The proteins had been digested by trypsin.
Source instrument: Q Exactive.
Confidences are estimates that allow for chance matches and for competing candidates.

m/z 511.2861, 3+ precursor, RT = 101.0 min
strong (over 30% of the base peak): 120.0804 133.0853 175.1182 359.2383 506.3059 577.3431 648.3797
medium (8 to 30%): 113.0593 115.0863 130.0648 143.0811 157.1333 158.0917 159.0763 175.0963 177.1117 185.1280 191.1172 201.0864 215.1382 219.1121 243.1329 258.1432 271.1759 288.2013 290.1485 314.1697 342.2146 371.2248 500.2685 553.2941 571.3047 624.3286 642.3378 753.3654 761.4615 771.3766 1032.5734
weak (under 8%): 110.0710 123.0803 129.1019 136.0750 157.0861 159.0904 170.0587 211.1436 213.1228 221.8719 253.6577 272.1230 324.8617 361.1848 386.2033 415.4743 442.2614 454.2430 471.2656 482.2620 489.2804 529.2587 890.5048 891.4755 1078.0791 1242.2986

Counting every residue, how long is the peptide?
Length: 15 residues.

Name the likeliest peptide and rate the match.
TGVLEAAEIAAFALR
Estimated probability: 0.99

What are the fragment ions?
AA-CO internal 115.0863
immonium F 120.0804
AA internal 143.0811
IA-CO internal 157.1333
y1-NH3 158.0917
b2 159.0763
y1 175.1182
IA internal 185.1280
AF-CO internal 191.1172
EA internal 201.0864
LE-CO internal 215.1382
AF internal 219.1121
LE internal 243.1329
y4(2+) 253.6577
b3 258.1432
y2-NH3 271.1759
EAA internal 272.1230
y2 288.2013
AAF internal 290.1485
LEA internal 314.1697
y3-NH3 342.2146
y3 359.2383
AAFA internal 361.1848
b4 371.2248
b5-H2O 482.2620
y4-NH3 489.2804
b5 500.2685
y4 506.3059
b6-H2O 553.2941
b6 571.3047
y5 577.3431
b7-H2O 624.3286
b7 642.3378
y6 648.3797
y7 761.4615
b8 771.3766
y8 890.5048
y10 1032.5734

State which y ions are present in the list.
y1, y2, y3, y4, y5, y6, y7, y8 and y10.

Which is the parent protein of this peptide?
Dipeptide epimerase (NITMOv2_1001, A0A0K2G907), residues 275 to 289.

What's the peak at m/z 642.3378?
m/z 642.3378 is labelled b7, which refers to the first 7 residues (TGVLEAA), charge 1+.